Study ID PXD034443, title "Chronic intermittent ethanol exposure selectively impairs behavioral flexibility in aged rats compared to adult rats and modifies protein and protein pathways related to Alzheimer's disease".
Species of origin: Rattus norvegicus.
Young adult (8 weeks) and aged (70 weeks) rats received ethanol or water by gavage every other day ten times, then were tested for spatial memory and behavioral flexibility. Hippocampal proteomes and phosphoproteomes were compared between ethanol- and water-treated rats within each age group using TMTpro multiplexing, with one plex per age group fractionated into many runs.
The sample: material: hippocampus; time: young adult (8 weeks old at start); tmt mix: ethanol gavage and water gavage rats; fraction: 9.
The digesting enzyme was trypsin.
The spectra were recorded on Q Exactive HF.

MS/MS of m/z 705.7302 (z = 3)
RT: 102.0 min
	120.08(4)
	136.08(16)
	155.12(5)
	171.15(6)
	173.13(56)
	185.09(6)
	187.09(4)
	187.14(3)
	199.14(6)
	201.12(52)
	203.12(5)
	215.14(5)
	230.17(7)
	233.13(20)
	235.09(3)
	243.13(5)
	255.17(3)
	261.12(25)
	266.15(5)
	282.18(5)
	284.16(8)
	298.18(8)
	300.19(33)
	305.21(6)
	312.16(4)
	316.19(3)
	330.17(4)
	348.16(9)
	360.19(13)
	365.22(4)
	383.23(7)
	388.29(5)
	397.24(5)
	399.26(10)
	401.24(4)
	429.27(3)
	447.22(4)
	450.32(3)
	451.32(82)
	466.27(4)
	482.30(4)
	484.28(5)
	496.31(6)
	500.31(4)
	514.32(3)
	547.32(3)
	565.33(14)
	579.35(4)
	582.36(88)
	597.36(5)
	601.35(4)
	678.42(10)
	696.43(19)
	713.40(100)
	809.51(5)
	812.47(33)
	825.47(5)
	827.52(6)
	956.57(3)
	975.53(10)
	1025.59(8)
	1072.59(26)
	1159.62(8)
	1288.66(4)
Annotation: 451.32 y1 +K[+304.2071]; 582.36 y2 +M; 713.40 y3 +M; 812.47 y4 +V; 975.53 y5 +Y; 1072.59 y6 +P; 1159.62 y7 +S; 1288.66 y8 +E; 201.12 b2 +TV; 300.19 b3 +V; 399.26 b4 +V; 500.31 b5 +T; 601.35 b6 +T; 827.52 b8 +IL; 956.57 b9 +E; 565.33 y2-NH3; 282.18 b3-H2O; 482.30 b5-H2O; 696.43 b7-H2O; 809.51 b8-H2O; 1025.59 b10-H2O; 173.13 a2; 171.15 VV-CO internal; 185.09 SP internal; 187.14 TI-CO internal; 199.14 VV internal; 215.14 TI internal; 233.13 PY-CO internal; 243.13 LE internal; 261.12 PY internal; 298.18 TTI-H2O internal; 312.16 LES-H2O internal; 316.19 TTI internal; 330.17 LES internal; 348.16 SPY internal; 360.19 PYV internal; 401.24 VVTT internal; 429.27 TTIL internal; 447.22 SPYV internal; 136.08 Imm-Y; 305.21 whole tag
Best candidate: TVVVTTILESPYVMMK[+304.2071]
Match confidence: 0.99
Other candidates: nothing close
Elemental formula: C90[13C]7H164N18[15N]2O27S2 | Error: -0.2 ppm | Cleavages seen: 13 of 15 | Precursor neutral mass: 2114.169 Da